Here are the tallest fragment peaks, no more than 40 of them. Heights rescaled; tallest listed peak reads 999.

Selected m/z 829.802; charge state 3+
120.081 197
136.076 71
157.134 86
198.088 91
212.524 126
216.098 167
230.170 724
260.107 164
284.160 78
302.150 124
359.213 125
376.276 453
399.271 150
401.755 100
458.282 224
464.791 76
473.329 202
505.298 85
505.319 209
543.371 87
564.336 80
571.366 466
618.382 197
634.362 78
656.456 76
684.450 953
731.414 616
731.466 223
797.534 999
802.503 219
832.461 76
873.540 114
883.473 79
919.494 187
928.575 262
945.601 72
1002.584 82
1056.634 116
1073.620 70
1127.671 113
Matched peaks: internal NT-H2O at 198.088 | internal NT at 216.098 | cleaved tag at 230.170 | internal MQ at 260.107 | b1 at 359.213 | y1 at 376.276 | b2 at 458.282 | y2 at 505.319 | a3 at 543.371 | b3 at 571.366 | y3 at 634.362 | a4 at 656.456 | b4 at 684.450 | y4 at 731.414 | b5 at 797.534 | y5 at 832.461 | y6 at 919.494 | b6 at 928.575 | b7 at 1056.634 | b8 at 1127.671
Proposed sequence: [+229.1629]-EVLLLMQALNTLSTPEEK[+229.1629]
Conf.: fairly confident, 90%
Modified residues: a TMT 6/10/11-plex tag on the N-terminus and a TMT 6/10/11-plex tag on K18 | Chemical formula: C105[13C]8H193N23[15N]2O34S | Theoretical neutral mass: 2486.4072 Da | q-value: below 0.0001 | Neutral mass: 2486.384 Da

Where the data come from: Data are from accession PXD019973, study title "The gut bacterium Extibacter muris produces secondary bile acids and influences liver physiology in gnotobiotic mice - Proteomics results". Source species: Mus musculus. Liver lysed in urea/CHAPS buffer, desalted, TMT-10-plex labelled; nano-UPLC (C18, 150 min gradient) on Q Exactive HF; search against mouse UniProt in ProteomeDiscoverer 2.2. Recorded for this sample: material: liver. Peptides were produced with trypsin as the protease. What were the spectra measured on? Q Exactive HF.